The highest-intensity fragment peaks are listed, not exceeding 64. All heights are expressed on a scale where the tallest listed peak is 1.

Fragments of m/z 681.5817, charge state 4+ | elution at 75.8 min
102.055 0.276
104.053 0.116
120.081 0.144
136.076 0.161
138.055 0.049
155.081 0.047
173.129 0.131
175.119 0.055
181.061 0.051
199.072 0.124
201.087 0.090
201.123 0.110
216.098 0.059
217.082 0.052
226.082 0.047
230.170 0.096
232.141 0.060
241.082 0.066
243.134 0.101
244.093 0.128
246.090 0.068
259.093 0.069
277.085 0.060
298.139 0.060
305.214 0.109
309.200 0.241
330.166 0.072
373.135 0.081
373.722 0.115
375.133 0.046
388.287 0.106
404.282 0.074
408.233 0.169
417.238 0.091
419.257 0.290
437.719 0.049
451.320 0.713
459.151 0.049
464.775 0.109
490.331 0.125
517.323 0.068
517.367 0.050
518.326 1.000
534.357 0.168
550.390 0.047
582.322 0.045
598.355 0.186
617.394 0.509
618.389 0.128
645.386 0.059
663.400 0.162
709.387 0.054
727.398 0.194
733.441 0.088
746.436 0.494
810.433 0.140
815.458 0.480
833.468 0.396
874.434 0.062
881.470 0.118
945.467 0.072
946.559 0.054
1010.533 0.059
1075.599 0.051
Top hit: [+304.2071]-NVVESLEAMNEEEAM[+15.9949]EM[+15.9949]K[+304.2071]
Match confidence: high
Modifications: a TMTpro tag on the N-terminus, oxidation on M15, oxidation on M17 and a TMTpro tag on K18
Calculated monoisotopic mass: 2722.2997 Da
Precursor mass error: -0.7 ppm
Intensity explained: 76%
Bonds covered: 12 of 17
Measured neutral mass: 2722.298 Da
Stretches of unproven order: A8-E13
Peak labels: 102.055 [E immonium], 104.053 [M immonium], 173.129 [internal-SL-CO], 199.072 [internal-ES-H2O], 201.087 [internal-EA], 201.123 [internal-SL], 216.098 [internal-NE-CO], 217.082 [internal-ES], 226.082 [internal-NE-H2O], 241.082 [internal-EE-H2O], 243.134 [internal-LE], 244.093 [internal-NE], 246.090 [internal-MN], 259.093 [internal-EE], 277.085 [internal-M[+15.9949]E], 305.214 [tag ion], 330.166 [internal-ESL], 373.135 [internal-NEE], 375.133 [internal-MNE], 419.257 [b1], 437.719 [y4²⁺], 451.320 [y1], 490.331 [a2], 518.326 [b2], 534.357 [y2-CH4SO], 598.355 [y2], 617.394 [b3], 663.400 [y3-CH4SO], 709.387 [y3-H2O], 727.398 [y3], 746.436 [b4], 810.433 [y4-CH4SO], 815.458 [b5-H2O], 833.468 [b5], 874.434 [y4], 881.470 [y5-CH4SO], 945.467 [y5], 946.559 [b6], 1075.599 [b7]

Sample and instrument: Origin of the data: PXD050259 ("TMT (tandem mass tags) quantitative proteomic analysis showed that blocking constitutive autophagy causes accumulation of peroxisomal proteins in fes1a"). The sample comes from Arabidopsis thaliana. Conditions of this sample: material: seedlings; medium: MS solid medium. enzyme=trypsin. Spectra were recorded on Q Exactive HF using HCD fragmentation.